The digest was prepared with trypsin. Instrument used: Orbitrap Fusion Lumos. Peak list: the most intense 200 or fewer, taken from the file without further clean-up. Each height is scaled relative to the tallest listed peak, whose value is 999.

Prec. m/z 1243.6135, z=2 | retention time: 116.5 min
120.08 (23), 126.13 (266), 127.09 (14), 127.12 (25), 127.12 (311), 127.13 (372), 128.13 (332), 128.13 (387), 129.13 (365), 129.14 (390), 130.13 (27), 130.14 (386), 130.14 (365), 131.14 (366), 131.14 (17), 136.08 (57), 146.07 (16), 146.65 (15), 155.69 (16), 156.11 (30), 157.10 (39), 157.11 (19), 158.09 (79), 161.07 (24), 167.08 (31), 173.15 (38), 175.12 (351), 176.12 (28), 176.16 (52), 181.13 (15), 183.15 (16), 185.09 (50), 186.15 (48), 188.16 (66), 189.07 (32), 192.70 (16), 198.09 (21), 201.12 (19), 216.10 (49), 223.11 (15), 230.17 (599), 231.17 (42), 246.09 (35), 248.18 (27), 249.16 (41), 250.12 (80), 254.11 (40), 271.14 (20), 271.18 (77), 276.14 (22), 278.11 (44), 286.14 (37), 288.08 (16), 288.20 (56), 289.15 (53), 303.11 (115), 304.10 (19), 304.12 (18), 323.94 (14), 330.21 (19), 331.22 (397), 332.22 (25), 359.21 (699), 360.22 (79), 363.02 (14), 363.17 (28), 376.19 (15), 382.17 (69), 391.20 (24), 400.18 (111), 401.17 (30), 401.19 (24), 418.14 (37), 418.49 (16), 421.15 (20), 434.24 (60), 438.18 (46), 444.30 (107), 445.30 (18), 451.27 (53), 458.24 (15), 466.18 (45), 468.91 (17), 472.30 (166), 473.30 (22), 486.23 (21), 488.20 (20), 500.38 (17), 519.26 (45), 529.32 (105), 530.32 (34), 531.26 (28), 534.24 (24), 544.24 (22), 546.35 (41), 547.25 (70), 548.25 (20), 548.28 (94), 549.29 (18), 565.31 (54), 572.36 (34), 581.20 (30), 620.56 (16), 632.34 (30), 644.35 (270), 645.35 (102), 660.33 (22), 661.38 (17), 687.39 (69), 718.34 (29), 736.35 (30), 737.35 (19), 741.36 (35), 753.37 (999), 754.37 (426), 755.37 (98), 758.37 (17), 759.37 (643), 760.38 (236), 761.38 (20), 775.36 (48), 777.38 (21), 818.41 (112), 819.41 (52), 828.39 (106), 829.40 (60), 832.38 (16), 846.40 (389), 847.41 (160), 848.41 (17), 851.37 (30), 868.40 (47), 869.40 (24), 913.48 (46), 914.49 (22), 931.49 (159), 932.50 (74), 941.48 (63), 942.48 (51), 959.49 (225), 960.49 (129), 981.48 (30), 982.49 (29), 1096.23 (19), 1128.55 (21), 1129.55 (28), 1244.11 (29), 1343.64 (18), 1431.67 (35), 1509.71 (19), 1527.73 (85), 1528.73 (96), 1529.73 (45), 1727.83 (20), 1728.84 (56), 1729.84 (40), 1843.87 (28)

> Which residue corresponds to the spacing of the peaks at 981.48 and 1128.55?
Taking the difference yields 147.07, in agreement with phenylalanine (F), residue mass 147.07.

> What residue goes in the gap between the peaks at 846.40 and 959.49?
The two peaks differ by 113.09; this matches leucine or isoleucine (L/I), residue mass 113.08.

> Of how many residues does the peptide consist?
It has 20 residues.

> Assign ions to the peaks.
y1 = 175.12; y2 = 288.20; y3 = 451.27; y4 = 565.31; y6 = 753.37; y7 = 868.40; y8 = 981.48; y9 = 1128.55; y11 = 1343.64; y13 = 1527.73; y15 = 1727.83; b1 = 359.21; b2 = 472.30; b3 = 529.32; b4 = 644.35; b5 = 759.37; b6 = 846.40; b7 = 959.49; y1-H2O = 157.11; y1-NH3 = 158.09; y2-NH3 = 271.18; y3-NH3 = 434.24; y4-NH3 = 548.28; y6-NH3 = 736.35; y7-NH3 = 851.37; y13-H2O = 1509.71; b5-H2O = 741.36; b6-H2O = 828.39; b7-H2O = 941.48; a1 = 331.22; a2 = 444.30; a6 = 818.41; a7 = 931.49; internal PS-CO = 157.10; internal GM-CO = 161.07; internal PS-H2O = 167.08; internal PS = 185.09; internal GM = 189.07; internal SQ-H2O = 198.09; internal SL = 201.12; internal SQ = 216.10; internal MN = 246.09; internal NY-CO = 250.12; internal QF = 276.14; internal NY = 278.11; internal LGD = 286.14; internal GDD = 288.08; internal GMN = 303.11; internal DGM = 304.10; internal SQF = 363.17; internal FLD = 376.19; internal NYL = 391.20; internal PSSQ = 400.18; internal LGDD = 401.17; internal DGMN = 418.14; internal GMNY = 466.18; internal PSSQF = 547.25; internal PSSQFL = 660.33; imm. F = 120.08; imm. Y = 136.08; tag ion = 230.17; reporter = 126.13; reporter = 127.12; reporter = 127.12; reporter = 127.13; reporter = 128.13; reporter = 128.13; reporter = 129.13; reporter = 129.14; reporter = 130.13; reporter = 130.14; reporter = 130.14; reporter = 131.14; reporter = 131.14; y1 isotope = 176.12; tag ion isotope = 231.17; internal GMN isotope = 304.12; a1 isotope = 332.22; b1 isotope = 360.22; internal PSSQ isotope = 401.19; a2 isotope = 445.30; b2 isotope = 473.30; b3 isotope = 530.32; internal PSSQF isotope = 548.25; y4-NH3 isotope = 549.29; b4 isotope = 645.35; y6-NH3 isotope = 737.35; y6 isotope = 754.37; y6 2nd isotope = 755.37; b5 isotope = 760.38; b5 2nd isotope = 761.38; a6 isotope = 819.41; b6-H2O isotope = 829.40; b6 isotope = 847.41; b6 2nd isotope = 848.41; y7 isotope = 869.40; a7 isotope = 932.50; b7-H2O isotope = 942.48; b7 isotope = 960.49; y8 isotope = 982.49; y9 isotope = 1129.55; y13 isotope = 1528.73; y13 2nd isotope = 1529.73

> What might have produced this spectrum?
[TMT6plex]-ELGDDSLPSSQFLDGMNYLR (99%)

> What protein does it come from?
Ankyrin-2 (Ank2, Q8C8R3), residues 869 to 888.

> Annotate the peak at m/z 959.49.
Assignment for m/z 959.49: b7, i.e. the first 7 residues (ELGDDSL), charge 1+.

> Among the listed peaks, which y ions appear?
y1, y2, y3, y4, y6, y7, y8, y9, y11, y13 and y15.